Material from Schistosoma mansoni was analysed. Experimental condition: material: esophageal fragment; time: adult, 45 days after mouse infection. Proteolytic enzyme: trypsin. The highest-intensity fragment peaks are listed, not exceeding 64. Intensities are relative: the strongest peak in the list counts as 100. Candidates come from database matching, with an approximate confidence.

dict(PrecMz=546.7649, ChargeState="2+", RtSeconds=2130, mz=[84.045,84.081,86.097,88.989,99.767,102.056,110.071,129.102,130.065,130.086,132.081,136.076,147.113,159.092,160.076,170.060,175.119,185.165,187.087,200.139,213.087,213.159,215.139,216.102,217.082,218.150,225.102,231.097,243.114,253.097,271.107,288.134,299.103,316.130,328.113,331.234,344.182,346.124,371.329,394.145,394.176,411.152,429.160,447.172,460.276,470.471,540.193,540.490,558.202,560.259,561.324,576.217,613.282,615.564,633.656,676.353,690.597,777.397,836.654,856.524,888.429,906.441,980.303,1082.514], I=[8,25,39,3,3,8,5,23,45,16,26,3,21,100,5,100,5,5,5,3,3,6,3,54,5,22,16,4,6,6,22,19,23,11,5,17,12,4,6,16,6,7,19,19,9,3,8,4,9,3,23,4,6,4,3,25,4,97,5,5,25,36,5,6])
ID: WETDTELAK
Conf.: almost certain, 99%
Modifications: none
Chemical formula: C48H73N11O18
Theoretical neutral mass: 1091.5135 Da
Matched intensity: 56%
Measured neutral mass: 1091.515 Da
Labelled peaks: y1 147.113; y2 218.150; y3 331.234; y4 460.276; y5 561.324; y6 676.353; y7 777.397; y8 906.441; b2 316.130; y1-H2O 129.102; y1-NH3 130.086; y2-H2O 200.139; y8-H2O 888.429; a2 288.134; ET-H2O internal 213.087; TD internal 217.082; ET internal 231.097; ETD-H2O internal 328.113; TEL internal 344.182; ETD internal 346.124; ETDT internal 447.172; immonium E-H2O 84.045; immonium K-NH3 84.081; immonium L/I 86.097; immonium E 102.056; immonium W 159.092